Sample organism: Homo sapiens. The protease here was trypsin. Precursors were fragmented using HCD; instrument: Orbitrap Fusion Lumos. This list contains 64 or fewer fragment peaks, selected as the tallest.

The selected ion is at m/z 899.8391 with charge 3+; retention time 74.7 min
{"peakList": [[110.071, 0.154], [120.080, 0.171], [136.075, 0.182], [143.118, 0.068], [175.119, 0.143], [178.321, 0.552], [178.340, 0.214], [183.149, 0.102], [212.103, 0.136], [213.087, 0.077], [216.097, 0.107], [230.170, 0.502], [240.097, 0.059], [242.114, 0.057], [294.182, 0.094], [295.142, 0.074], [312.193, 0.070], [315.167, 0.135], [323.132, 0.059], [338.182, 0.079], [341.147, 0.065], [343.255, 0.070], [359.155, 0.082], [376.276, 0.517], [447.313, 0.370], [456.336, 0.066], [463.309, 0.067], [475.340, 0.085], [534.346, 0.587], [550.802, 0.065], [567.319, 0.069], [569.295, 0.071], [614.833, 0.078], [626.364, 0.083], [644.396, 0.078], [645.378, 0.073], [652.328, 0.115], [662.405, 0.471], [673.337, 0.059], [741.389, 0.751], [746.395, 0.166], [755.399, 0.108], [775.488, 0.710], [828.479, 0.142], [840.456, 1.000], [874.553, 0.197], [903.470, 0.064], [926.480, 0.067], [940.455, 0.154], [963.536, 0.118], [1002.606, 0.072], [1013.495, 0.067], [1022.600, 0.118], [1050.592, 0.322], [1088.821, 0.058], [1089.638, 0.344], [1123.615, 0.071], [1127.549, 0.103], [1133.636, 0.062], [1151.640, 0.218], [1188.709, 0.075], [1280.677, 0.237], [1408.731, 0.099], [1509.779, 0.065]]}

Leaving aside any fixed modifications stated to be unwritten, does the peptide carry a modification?
Yes, namely a TMT 6/10/11-plex tag on K23.

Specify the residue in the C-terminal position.
Lysine, written K.

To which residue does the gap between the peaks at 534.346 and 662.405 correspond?
Between the peaks lies a gap of 128.059, matching glutamine (Q), for which the residue mass is 128.059.

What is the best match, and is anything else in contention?
VALRGEDVPLTEQTVSQVLQSAK(+229.16)
Confidence in the match: 0.99

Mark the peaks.
143.12 = a2 | 216.10 = int(SQ) | 230.17 = intact tag | 294.18 = int(PLT-18) | 312.19 = int(PLT) | 315.17 = int(VSQ) | 341.15 = int(TEQ-18) | 359.16 = int(TEQ) | 376.28 = y1 | 447.31 = y2 | 534.35 = y3 | 567.32 = b11-18^2+ | 569.30 = int(PLTEQ) | 626.36 = b6 | 644.40 = y4-18 | 645.38 = y10^2+ | 662.41 = y4 | 741.39 = b7 | 746.40 = b14-18^2+ | 755.40 = b14^2+ | 775.49 = y5 | 840.46 = b8 | 874.55 = y6 | 903.47 = b17-18^2+ | 1002.61 = y7 | 1022.60 = a10 | 1050.59 = b10 | 1089.64 = y8 | 1133.64 = b11-18 | 1151.64 = b11 | 1188.71 = y9 | 1280.68 = b12 | 1408.73 = b13 | 1509.78 = b14

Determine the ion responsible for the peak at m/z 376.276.
Identity of m/z 376.276: y1 - the last residue (K), charge 1+.

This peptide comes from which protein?
Coatomer subunit zeta-1 (COPZ1, P61923), residues 146 to 168.